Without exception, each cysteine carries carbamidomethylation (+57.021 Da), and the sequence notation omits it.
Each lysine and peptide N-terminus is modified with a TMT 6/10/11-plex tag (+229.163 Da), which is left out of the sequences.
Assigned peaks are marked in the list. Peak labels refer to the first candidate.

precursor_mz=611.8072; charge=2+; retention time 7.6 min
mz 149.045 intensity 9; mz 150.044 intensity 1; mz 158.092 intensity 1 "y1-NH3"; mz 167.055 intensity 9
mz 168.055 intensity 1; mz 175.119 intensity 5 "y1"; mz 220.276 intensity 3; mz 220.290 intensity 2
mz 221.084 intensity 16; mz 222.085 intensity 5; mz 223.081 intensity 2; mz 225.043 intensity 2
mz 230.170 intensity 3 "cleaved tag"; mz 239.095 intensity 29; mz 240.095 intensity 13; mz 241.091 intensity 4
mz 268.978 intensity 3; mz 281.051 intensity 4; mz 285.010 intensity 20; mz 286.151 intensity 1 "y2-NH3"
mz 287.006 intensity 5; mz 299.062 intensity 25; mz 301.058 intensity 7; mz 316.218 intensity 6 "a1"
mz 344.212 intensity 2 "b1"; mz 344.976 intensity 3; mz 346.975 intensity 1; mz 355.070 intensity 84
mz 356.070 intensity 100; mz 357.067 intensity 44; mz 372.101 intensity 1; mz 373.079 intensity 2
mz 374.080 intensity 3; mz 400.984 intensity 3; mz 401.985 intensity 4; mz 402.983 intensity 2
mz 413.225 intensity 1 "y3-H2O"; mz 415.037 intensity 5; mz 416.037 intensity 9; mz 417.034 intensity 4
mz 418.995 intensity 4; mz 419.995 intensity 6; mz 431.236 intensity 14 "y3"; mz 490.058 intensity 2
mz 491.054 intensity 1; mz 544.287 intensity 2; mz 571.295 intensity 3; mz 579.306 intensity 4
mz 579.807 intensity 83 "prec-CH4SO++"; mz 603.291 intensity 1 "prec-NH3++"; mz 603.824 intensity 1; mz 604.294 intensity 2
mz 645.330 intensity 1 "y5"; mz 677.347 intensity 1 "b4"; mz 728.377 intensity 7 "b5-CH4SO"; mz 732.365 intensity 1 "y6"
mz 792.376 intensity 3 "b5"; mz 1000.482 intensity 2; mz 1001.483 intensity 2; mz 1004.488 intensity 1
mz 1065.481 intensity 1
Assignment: NM(+15.99)SVDQQR (fairly confident, 90%)
Mods: oxidation on M2
Precursor mass error: +1.9 ppm
Intensity explained: 22%
Bonds covered: 6 of 7
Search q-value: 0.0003
Protein match: Inosine-5'-monophosphate dehydrogenase (guaB, A0A6P1ZEJ9)
Protein positions: 73-80
Residues whose order the peaks leave open: none

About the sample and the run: Material from Oceanidesulfovibrio marinus was analysed. Conditions of this sample: run type: fraction series; strain: CS1; material: cells. Digestion enzyme: trypsin. Fragmentation was carried out by HCD, with Q Exactive Plus as the instrument.